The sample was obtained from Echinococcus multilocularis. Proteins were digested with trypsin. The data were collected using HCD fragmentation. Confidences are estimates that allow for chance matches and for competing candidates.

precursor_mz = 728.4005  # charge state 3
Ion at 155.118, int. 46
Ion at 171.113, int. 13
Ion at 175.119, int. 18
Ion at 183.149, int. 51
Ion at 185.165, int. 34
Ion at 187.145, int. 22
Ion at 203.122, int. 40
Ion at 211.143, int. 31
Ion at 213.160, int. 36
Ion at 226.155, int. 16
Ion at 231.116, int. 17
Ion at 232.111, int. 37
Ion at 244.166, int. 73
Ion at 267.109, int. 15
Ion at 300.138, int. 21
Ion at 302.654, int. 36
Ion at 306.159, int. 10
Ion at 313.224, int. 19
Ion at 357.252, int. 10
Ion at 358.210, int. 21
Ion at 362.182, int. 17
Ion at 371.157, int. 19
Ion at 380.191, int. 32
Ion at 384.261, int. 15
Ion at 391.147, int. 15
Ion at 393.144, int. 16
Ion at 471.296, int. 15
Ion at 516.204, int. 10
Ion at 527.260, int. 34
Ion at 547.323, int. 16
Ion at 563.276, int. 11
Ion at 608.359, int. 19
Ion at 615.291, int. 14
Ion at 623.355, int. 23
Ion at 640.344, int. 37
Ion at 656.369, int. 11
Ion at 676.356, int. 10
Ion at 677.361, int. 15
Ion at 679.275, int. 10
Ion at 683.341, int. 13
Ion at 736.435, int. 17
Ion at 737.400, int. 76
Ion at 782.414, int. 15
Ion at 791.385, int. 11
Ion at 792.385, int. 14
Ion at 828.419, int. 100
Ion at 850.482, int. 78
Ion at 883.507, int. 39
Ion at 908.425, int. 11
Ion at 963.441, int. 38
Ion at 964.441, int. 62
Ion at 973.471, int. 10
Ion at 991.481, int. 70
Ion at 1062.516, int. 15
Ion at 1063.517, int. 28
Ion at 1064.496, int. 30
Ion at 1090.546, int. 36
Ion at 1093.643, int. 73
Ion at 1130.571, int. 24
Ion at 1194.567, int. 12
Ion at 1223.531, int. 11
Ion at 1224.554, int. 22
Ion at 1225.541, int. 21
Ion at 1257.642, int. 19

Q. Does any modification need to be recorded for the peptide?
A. Modifications to report: none.

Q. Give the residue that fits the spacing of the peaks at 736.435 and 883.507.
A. The spacing comes out at 147.072. That corresponds to phenylalanine (F), residue mass 147.068.

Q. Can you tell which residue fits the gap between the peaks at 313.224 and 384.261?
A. The residue matching the gap of 71.037 is alanine (A), residue mass 71.037.

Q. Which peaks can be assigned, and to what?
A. 226.16 is y2-H2O, 244.17 is y2, 313.22 is b3, 357.25 is y3, 358.21 is internal PIF, 362.18 is internal LHE-H2O, 380.19 is internal LHE, 384.26 is b4, 471.30 is b5, 527.26 is internal FLHE, 547.32 is y9++, 608.36 is internal PIFLH, 623.36 is y5, 656.37 is b7, 736.44 is y6, 737.40 is internal PIFLHE, 828.42 is b9, 883.51 is y7, 973.47 is b10-H2O, 991.48 is b10, 1090.55 is b11, 1093.64 is y9

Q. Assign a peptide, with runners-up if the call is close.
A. KAIASGQGDYVPIFLHEIPK
P(correct): 99%
Probably co-isolated: VMC(cam)VGDDIAWMR/2 at m/z 726.83, with 175.12 is y1, 231.12 is b2, 306.16 is y2, 391.15 is b3, 563.28 is y4, 676.36 is y5, 791.39 is y6, 963.44 is y8